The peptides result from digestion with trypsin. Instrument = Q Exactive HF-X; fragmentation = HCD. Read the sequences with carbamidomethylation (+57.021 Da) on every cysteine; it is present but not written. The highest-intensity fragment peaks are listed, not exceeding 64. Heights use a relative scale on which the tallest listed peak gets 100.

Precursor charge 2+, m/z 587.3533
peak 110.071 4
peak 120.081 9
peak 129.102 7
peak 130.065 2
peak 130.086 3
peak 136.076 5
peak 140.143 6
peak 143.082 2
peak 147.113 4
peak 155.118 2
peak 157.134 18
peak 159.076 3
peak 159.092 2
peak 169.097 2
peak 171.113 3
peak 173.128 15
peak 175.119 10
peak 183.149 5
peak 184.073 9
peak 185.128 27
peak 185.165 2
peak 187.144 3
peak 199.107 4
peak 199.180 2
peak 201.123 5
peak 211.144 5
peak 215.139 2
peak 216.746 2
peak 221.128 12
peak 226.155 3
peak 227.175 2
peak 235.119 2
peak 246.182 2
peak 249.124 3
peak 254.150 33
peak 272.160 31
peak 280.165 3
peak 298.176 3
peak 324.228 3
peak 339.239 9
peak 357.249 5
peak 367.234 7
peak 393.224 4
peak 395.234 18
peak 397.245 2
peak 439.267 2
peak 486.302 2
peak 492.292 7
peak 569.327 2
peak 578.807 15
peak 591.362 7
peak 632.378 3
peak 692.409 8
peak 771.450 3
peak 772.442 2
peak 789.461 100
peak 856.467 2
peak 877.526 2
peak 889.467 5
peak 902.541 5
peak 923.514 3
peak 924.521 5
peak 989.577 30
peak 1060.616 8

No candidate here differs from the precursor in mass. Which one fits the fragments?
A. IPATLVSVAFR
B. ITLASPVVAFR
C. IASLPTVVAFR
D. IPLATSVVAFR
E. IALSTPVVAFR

Candidate C, IASLPTVVAFR. Totals of matched b and y ions: 5 for A, 6 for B, 12 for C, 7 for D and 9 for E.

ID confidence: 0.99
Peak identities: {"imm F": 120.08, "a2": 157.13, "internal-AS": 159.08, "internal-VA": 171.11, "internal-SL-CO": 173.13, "y1": 175.12, "internal-LP-CO": 183.15, "b2": 185.13, "internal-PT": 199.11, "internal-SL": 201.12, "internal-LP": 211.14, "b3-H2O": 254.15, "b3": 272.16, "internal-SLP-H2O": 280.17, "internal-SLP": 298.18, "b4-H2O": 367.23, "y3": 393.22, "y7^2": 395.23, "internal-PTVV": 397.25, "y4": 492.29, "y5": 591.36, "y6": 692.41, "y7-H2O": 771.45, "y7-NH3": 772.44, "y7": 789.46, "y8": 902.54, "y9": 989.58, "y10": 1060.62}